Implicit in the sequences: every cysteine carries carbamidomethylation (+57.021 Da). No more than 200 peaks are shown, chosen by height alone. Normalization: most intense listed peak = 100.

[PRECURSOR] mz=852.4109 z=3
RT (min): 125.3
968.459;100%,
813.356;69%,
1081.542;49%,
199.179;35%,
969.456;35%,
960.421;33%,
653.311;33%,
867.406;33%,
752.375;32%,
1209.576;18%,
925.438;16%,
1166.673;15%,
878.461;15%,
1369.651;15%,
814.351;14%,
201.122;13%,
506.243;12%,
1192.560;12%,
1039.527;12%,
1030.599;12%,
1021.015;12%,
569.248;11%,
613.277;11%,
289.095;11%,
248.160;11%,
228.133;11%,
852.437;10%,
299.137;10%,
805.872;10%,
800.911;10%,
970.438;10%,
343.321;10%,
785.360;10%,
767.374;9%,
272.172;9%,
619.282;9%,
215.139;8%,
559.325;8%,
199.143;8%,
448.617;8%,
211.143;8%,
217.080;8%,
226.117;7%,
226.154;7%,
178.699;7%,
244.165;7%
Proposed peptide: LIPKEEEAEFCQITDVFEETK
Assignment confidence: 99%
Modified residues: only the fixed ones
Precursor error: -1.6 ppm
Neutral mass: 2554.211 Da
Labelled peaks:
m/z 248.160: y2
m/z 506.243: y4
m/z 653.311: y5
m/z 752.375: y6
m/z 867.406: y7
m/z 968.459: y8
m/z 1081.542: y9
m/z 1209.576: y10
m/z 1369.651: y11
m/z 1039.527: b9
m/z 1192.560: y10-NH3
m/z 199.179: a2
m/z 211.143: internal-IP
m/z 215.139: internal-IT
m/z 217.080: internal-TD
m/z 226.154: internal-PK
m/z 289.095: internal-CQ
m/z 613.277: internal-PKEEE
m/z 969.456: y8 isotope

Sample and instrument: Sample origin: Mytilus edulis. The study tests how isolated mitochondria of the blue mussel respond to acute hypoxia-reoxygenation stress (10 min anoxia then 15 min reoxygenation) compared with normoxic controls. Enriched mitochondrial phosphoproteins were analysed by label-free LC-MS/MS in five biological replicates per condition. Sample conditions: material: digestive gland mitochondria; extract: phosphoprotein enrichment; treatment: normoxic control. The enzyme used for digestion was trypsin. What were the spectra measured on? Q Exactive.